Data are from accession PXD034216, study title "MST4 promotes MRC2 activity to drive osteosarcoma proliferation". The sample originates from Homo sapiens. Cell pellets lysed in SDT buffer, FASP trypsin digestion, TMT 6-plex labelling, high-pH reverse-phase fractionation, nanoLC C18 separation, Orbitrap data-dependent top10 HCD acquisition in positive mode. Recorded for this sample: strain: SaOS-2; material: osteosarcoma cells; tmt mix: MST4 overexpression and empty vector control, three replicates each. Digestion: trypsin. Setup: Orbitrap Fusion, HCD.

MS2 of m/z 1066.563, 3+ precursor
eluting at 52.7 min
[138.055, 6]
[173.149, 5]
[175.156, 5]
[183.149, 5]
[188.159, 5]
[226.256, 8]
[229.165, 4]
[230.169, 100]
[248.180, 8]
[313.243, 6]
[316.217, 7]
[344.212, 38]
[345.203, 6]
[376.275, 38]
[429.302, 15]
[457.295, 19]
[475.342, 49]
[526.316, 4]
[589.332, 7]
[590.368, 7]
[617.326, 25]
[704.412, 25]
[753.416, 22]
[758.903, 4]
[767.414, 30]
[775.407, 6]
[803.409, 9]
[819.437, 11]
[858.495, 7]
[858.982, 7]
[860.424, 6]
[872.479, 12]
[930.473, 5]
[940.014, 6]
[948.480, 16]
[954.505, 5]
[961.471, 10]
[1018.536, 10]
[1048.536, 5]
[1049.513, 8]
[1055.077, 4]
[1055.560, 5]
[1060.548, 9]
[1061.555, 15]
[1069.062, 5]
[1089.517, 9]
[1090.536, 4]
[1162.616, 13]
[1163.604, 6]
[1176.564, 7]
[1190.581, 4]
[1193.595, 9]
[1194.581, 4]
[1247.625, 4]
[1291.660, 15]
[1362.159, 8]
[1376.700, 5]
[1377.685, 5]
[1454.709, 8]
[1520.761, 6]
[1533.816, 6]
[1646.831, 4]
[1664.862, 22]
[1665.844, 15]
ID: (+229.16)-NIC(+57.02)WGTQSK(+229.16)PLYETIEDNDVK(+229.16)
Assignment confidence: 99%
Modifications: a TMT 6/10/11-plex tag on the N-terminus, carbamidomethylation on C3, a TMT 6/10/11-plex tag on K9 and a TMT 6/10/11-plex tag on K21
Formula: C133[13C]12H228N31[15N]3O44S
Matched intensity: 75%
Bond coverage: 19 of 20
Protein: Large ribosomal subunit protein mL65 (MRPS30, Q9NP92)
Neutral mass: 3196.667 Da
Fragment matches: 376.275 [y(1)]; 475.342 [y(2)]; 590.368 [y(3)]; 704.412 [y(4)]; 819.437 [y(5)]; 948.480 [y(6)]; 1061.555 [y(7)]; 1162.616 [y(8)]; 1291.660 [y(9)]; 1454.709 [y(10)]; 1664.862 [y(12)]; 1055.077 [y(14)^2]; 344.212 [b(1)]; 457.295 [b(2)]; 617.326 [b(3)]; 803.409 [b(4)]; 860.424 [b(5)]; 961.471 [b(6)]; 1176.564 [b(8)]; 1533.816 [b(9)]; 767.414 [b(9)^2]; 872.479 [b(11)^2]; 1018.536 [b(13)^2]; 1069.062 [b(14)^2]; 1247.625 [b(17)^2]; 1362.159 [b(19)^2]; 930.473 [y(6)-H2O]; 775.407 [y(11)-H2O^2]; 1646.831 [y(12)-H2O]; 758.903 [b(9)-NH3^2]; 316.217 [a(1)]; 429.302 [a(2)]; 589.332 [a(3)]; 1060.548 [p-H2O^3]; 230.169 [cleaved tag]